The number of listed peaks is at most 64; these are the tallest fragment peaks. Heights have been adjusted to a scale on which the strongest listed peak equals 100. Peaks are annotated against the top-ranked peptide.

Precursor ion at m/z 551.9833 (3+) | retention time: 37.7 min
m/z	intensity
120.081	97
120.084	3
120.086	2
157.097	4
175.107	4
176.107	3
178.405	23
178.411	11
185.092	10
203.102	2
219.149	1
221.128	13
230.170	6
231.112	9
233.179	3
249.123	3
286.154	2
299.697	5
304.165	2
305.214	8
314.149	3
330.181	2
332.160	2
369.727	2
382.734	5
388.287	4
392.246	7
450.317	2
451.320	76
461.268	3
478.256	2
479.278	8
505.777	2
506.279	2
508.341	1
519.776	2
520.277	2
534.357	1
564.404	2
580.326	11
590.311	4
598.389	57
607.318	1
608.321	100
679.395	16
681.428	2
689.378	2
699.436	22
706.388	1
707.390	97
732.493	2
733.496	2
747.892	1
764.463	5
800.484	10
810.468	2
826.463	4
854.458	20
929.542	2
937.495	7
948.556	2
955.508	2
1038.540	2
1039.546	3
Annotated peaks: 451.320 (y1 +K(+304.21)), 598.389 (y2 +F), 299.697 (y2++), 699.436 (y3 +T), 800.484 (y4 +T), 392.246 (b1 +(+304.21)-S), 479.278 (b2 +S), 608.321 (b3 +E), 707.390 (b4 +V), 854.458 (b5 +F), 955.508 (b6 +T), 681.428 (y3-H2O), 929.542 (y5-H2O), 461.268 (b2-H2O), 590.311 (b3-H2O), 689.378 (b4-H2O), 937.495 (b6-H2O), 1038.540 (b7-H2O), 580.326 (a3), 679.395 (a4), 826.463 (a5), 175.107 (TT-CO internal), 185.092 (TT-H2O internal), 203.102 (TT internal), 221.128 (FT-CO internal), 231.112 (FT-H2O internal), 249.123 (FT internal), 120.081 (immonium F), 305.214 (intact tag)
Candidate: (+304.21)-SSEVFTTFK(+304.21)
ID confidence: high
Modifications: a TMTpro tag on the N-terminus and a TMTpro tag on K9; Elemental formula: C64[13C]14H122N12[15N]4O22; Monoisotopic mass: 1652.9271 Da; Error: +0.6 ppm; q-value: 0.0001; Protein match: Alpha-taxilin (TXLNA, P40222); Order not fixed by the main ion series: none

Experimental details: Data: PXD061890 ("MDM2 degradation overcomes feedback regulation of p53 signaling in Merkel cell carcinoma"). The sample derives from Homo sapiens. Protein cleavage by trypsin. Fragmentation by HCD; spectra measured on Orbitrap Fusion Lumos.